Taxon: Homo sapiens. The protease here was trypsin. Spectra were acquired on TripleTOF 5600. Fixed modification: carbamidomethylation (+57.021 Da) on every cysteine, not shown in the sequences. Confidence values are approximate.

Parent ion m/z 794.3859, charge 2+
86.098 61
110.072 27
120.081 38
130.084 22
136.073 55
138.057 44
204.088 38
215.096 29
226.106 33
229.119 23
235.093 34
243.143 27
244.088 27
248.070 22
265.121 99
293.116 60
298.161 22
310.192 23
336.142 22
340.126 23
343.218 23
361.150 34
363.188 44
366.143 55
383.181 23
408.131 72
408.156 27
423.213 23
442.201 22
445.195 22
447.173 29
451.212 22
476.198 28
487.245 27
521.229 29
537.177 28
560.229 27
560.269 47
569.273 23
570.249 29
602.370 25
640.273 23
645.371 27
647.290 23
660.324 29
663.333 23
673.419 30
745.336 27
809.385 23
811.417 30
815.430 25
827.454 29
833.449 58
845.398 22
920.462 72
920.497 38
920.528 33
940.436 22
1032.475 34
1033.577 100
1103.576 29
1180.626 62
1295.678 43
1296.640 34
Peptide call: YEDFLSCAQLLTK
Match confidence: 99%
Modified residues: only the fixed ones
Chemical formula: C71H110N16O23S
Theoretical neutral mass: 1586.7650 Da
Precursor mass error: -4.9 ppm
Explained intensity: 31%
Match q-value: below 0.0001
Protein match: Rho GTPase-activating protein 22 (ARHGAP22, Q7Z5H3)
Observed mass: 1586.757 Da
Fragment matches:
86.098 61 imm L/I
110.072 27 n/a
120.081 38 imm F
130.084 22 y1-NH3
136.073 55 imm Y
138.057 44 n/a
204.088 38 n/a
215.096 29 n/a
226.106 33 n/a
229.119 23 n/a
235.093 34 n/a
243.143 27 n/a
244.088 27 n/a
248.070 22 n/a
265.121 99 a2
293.116 60 b2
298.161 22 n/a
310.192 23 n/a
336.142 22 n/a
340.126 23 n/a
343.218 23 n/a
361.150 34 n/a
363.188 44 n/a
366.143 55 n/a
383.181 23 n/a
408.131 72 n/a
408.156 27 n/a
423.213 23 n/a
442.201 22 n/a
445.195 22 n/a
447.173 29 n/a
451.212 22 n/a
476.198 28 n/a
487.245 27 n/a
521.229 29 n/a
537.177 28 n/a
560.229 27 n/a
560.269 47 n/a
569.273 23 n/a
570.249 29 n/a
602.370 25 n/a
640.273 23 n/a
645.371 27 n/a
647.290 23 n/a
660.324 29 n/a
663.333 23 n/a
673.419 30 y6
745.336 27 n/a
809.385 23 n/a
811.417 30 n/a
815.430 25 y7-H2O
827.454 29 n/a
833.449 58 y7
845.398 22 n/a
920.462 72 n/a
920.497 38 y8
920.528 33 n/a
940.436 22 n/a
1032.475 34 n/a
1033.577 100 y9
1103.576 29 n/a
1180.626 62 y10
1295.678 43 y11
1296.640 34 n/a